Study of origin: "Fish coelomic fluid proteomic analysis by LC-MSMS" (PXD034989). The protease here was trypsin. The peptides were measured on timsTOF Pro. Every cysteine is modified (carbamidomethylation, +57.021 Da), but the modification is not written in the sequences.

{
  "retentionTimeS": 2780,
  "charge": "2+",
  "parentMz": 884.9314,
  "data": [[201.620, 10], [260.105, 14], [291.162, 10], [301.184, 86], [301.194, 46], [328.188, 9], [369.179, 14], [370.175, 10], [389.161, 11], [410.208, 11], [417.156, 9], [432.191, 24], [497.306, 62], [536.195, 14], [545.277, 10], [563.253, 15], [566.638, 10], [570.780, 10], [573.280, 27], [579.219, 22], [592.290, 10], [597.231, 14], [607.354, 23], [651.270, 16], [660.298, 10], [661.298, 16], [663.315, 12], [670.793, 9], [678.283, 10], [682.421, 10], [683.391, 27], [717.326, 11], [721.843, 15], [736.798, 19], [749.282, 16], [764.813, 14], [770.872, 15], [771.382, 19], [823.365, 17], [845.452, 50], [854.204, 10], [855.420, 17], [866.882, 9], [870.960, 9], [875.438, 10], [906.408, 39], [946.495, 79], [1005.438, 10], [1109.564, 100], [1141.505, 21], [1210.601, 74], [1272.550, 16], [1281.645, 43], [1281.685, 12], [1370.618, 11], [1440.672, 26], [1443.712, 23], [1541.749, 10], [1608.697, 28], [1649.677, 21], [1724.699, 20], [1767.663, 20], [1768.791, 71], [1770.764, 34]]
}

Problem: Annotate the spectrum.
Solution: 301.18 = y3; 497.31 = y5; 845.45 = y8; 946.50 = y9; 1109.56 = y10; 1210.60 = y11; 1281.65 = y12; 770.87 = y14^2; 328.19 = b3; 660.30 = b6; 823.37 = b7; 1272.55 = b11; 906.41 = b8-H2O; 260.11 = internal VC; 432.19 = internal VCAT

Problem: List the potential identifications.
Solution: VEVCATYTYGQPVPGK
Match confidence: very high, 99%